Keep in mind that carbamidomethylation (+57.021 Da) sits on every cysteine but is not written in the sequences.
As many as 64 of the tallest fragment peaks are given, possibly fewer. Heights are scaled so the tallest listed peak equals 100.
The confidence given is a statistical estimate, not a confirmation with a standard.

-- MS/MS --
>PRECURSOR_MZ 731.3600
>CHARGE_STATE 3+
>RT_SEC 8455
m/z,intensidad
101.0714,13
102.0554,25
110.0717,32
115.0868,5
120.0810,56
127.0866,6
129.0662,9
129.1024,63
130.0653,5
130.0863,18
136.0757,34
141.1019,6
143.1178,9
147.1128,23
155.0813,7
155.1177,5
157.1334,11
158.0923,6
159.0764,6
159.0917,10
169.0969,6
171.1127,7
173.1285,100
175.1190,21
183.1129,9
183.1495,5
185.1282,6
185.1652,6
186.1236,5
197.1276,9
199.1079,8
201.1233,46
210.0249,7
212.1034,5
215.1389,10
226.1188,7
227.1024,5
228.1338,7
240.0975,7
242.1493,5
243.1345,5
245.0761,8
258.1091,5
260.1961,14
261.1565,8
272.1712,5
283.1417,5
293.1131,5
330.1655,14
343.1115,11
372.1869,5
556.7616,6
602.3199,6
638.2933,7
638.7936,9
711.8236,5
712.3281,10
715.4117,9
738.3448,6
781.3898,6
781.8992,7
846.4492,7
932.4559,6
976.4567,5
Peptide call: SLEVSDTRFHSFSFYELK
How sure: 90%
Chemical formula: C101H146N24O31
Monoisotopic mass: 2191.0586 Da
Bonds covered: 5 of 17
Protein match: Interleukin-1 receptor-associated kinase 4 (IRAK4, Q9NWZ3)
Location: 157-174
Organism: Homo sapiens
Order taken from the database: S1-L2, V4-D6, T7-E16
Peak annotations:
- 147.1128: y1
- 260.1961: y2
- 781.3898: y12(2+)
- 201.1233: b2
- 330.1655: b3
- 129.1024: y1-H2O
- 130.0863: y1-NH3
- 183.1129: b2-H2O
- 738.3448: b13-H2O(2+)
- 173.1285: a2
- 215.1389: internal LE-CO
- 243.1345: internal LE
- 293.1131: internal YE
- 102.0554: Imm-E
- 110.0717: Imm-H
- 120.0810: Imm-F
- 136.0757: Imm-Y

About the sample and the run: Sample species: Homo sapiens. Recorded for this sample: material: peripheral blood mononuclear cells; treatment: inflammatory stimulation plus dexamethasone; extract: cytoplasmic proteins. The digest was prepared with trypsin. The technique used to fragment the peptides was HCD.